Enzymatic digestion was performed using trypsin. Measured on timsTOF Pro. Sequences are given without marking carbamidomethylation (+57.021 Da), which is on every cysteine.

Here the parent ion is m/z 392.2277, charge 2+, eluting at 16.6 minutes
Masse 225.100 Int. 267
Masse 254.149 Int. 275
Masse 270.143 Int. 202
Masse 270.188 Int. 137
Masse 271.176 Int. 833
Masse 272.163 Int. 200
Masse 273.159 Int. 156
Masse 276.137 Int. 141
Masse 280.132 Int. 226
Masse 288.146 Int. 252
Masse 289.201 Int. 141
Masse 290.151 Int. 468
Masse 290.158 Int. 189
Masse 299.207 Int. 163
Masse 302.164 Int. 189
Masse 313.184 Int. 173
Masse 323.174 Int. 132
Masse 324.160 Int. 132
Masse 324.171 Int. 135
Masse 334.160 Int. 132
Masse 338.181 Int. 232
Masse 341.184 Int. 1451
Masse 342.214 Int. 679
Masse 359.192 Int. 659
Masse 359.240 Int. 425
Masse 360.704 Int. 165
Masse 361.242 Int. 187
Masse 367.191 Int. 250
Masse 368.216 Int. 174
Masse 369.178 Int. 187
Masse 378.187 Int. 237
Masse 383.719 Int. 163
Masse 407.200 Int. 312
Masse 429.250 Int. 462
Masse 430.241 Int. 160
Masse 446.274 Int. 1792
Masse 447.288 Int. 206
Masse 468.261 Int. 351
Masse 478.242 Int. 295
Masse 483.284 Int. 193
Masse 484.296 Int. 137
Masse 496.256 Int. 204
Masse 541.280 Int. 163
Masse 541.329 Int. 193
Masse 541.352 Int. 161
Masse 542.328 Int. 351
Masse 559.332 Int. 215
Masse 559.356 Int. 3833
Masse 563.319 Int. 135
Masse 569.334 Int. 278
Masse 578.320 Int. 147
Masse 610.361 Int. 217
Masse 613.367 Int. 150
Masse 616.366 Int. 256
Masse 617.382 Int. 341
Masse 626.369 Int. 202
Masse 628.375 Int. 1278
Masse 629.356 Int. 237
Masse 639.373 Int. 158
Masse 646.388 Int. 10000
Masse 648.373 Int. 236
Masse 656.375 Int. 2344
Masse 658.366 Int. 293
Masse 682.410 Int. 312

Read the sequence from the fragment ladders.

The 2+ precursor at m/z 392.2277 corresponds to a neutral mass of 782.441 Da.

y series | from C-terminus | start H2O + H+ (19.018):
y 359.240: +340.222 = an unresolved gap
y 446.274: +87.034 = S
y 559.356: +113.082 = L/I
y 646.388: +87.032 = S
From the last y ion to the intact peptide (MH+): 137.06 = H

The b ions, taken from the N-terminus, build up from a proton (1.007):
b2 225.100: +224.093 = perhaps H + S (order unknown)
b3 338.181: +113.081 = L/I
b5 496.256: +158.075 = perhaps A + S, or G + T (order unknown)
End of the b ladder to MH+ - H2O: 269.18 = perhaps L/I + R (order unknown)

Across the two ladders, b 496.256 to the complement of y 359.240: 71.04 = A

That gives HSLSA[269.18 Da]; these steps do not settle the rest. Each L may be isoleucine.

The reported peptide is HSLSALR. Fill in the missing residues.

LR accounts for the 269.18 gap (calc. 269.185).
Total: 782.440 Da calculated, 782.441 Da from the precursor.

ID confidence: 0.99
Assignments: 225.100 b2, 271.176 y2-NH3, 338.181 b3, 342.214 y3-NH3, 359.192 int SLSA, 359.240 y3, 383.719 parent-NH3²⁺, 407.200 b4-H2O, 429.250 y4-NH3, 446.274 y4, 478.242 b5-H2O, 496.256 b5, 541.352 y5-H2O, 542.328 y5-NH3, 559.356 y5, 628.375 y6-H2O, 629.356 y6-NH3, 646.388 y6